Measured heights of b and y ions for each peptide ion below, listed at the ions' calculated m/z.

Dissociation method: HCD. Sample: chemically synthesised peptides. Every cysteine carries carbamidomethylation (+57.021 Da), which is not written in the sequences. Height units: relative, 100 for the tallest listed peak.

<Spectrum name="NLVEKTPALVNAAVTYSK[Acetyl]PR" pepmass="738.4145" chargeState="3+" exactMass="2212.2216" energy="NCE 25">
<x>175.119 228.134 272.172 327.203 442.277 456.245 483.785 529.309 533.319 584.340 590.340 625.859 661.377 685.388 692.373 710.912 761.435 793.420 853.478 879.499 886.483 892.489 944.020 963.526 966.562 993.555 1034.563 1065.630 1148.606 1179.673 1321.747</x>
<ab>2 16 27 14 16 3 5 32 10 2 30 80 49 6 48 11 16 100 9 3 3 55 9 38 18 10 10 14 14 5 6</ab>
<assignment>"y1" "b2" "y2" "b3" "y3" "b4" "b9++" "y4" "b10++" "b5" "b11++" "b12++" "b13++" "b6" "y5" "b14++" "b15++" "y6" "b8" "y16++" "b17++" "y7" "y17++" "y8" "b9" "y18++" "y9" "b10" "y10" "b11" "b13"</assignment>
</Spectrum>

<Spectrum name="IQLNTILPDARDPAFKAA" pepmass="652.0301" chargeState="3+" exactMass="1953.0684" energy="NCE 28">
<x>161.092 242.150 289.187 355.234 436.255 469.277 473.759 570.325 579.799 604.345 636.341 683.409 692.883 743.407 800.428 856.970 920.999 946.510 1158.590 1271.674</x>
<ab>4 100 10 15 3 3 20 4 23 19 21 3 13 13 27 63 4 4 16 5</ab>
<assignment>"y2" "b2" "y3" "b3" "y4" "b4" "y9++" "b5" "y11++" "y6" "y12++" "b6" "y13++" "y14++" "y15++" "y16++" "y17++" "y9" "y11" "y12"</assignment>
</Spectrum>

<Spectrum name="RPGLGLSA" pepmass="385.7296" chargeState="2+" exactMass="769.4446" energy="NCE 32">
<x>177.087 241.148 254.161 297.690 311.183 341.206 424.267 481.288 594.372 681.404</x>
<ab>85 2 7 3 6 7 11 100 73 23</ab>
<assignment>"y2" "b5++" "b2" "b6++" "b3" "b7++" "b4" "b5" "b6" "b7"</assignment>
</Spectrum>